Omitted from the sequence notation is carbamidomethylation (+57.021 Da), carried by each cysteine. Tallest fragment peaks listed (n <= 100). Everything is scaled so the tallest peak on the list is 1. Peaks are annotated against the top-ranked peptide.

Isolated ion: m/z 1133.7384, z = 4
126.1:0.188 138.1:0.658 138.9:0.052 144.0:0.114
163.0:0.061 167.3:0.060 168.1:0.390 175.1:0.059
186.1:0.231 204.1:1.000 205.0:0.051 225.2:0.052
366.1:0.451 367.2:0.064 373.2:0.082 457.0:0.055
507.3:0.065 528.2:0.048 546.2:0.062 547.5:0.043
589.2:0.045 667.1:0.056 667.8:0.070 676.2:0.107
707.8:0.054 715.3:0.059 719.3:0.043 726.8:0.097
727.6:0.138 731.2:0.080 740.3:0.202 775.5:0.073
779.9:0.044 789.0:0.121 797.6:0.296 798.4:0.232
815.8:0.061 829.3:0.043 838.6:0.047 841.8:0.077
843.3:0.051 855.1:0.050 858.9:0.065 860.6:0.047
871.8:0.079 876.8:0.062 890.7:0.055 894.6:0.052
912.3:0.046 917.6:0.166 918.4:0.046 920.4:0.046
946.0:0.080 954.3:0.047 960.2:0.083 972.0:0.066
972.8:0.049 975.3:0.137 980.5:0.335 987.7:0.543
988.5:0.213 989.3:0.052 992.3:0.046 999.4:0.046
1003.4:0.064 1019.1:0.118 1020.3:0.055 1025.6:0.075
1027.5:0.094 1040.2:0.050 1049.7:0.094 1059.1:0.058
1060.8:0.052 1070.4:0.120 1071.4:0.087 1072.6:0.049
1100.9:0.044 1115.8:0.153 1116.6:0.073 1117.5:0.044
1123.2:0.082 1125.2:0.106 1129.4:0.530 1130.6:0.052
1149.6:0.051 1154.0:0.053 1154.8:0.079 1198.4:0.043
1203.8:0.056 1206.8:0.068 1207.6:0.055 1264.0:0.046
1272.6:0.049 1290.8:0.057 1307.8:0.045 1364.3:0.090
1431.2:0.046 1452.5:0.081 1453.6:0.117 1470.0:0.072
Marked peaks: 175.1: y1, 546.2: y4, 912.3: y7, 1070.4: y9, 1452.5: y13, 1264.0: y22++, 1307.8: y23++, 1364.3: y24++, 225.2: b2, 980.5: b9, 676.2: b12++, 740.3: b13++, 960.2: b17++, 1154.0: b21++, 1027.5: b27+++, 1453.6: b39+++, 789.0: b14-H2O++, 726.8: y13++ or b20+++, 1129.4: prec-H2O++++, 1071.4: y9 isotope
Best hit: HSQGLRDQ[+0.9840]GNQEQDPNISN[+0.9840]GEEEEEKEPGEVGTHNDNQER
Confidence: about even, 40%
Not ruled out: HSQ[+0.9840]GLRDQGNQEQDPNISN[+0.9840]GEEEEEKEPGEVGTHNDNQER [less likely, 35%]; HSQGLRDQGNQ[+0.9840]EQDPNISN[+0.9840]GEEEEEKEPGEVGTHNDNQER [less likely, 5%]; HSQGLRDQGN[+0.9840]QEQDPNISN[+0.9840]GEEEEEKEPGEVGTHNDNQER [less likely, 5%]
Protein: SPARC-like protein 1 (SPARCL1, Q14515)
Protein positions: 181-220
Protein's organism: Homo sapiens

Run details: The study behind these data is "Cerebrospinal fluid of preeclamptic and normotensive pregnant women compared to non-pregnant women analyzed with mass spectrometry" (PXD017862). Taxonomy: Homo sapiens. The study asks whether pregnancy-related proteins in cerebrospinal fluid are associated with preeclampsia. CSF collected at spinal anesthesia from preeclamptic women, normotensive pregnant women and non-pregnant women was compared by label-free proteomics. Recorded for this sample: material: cerebrospinal fluid; clinical group: non-pregnant. Proteolysis: trypsin. The fragmentation method was HCD, and the measurements were made on Orbitrap Fusion Lumos. Fragments were measured at unit resolution, so match them within 0.5 m/z.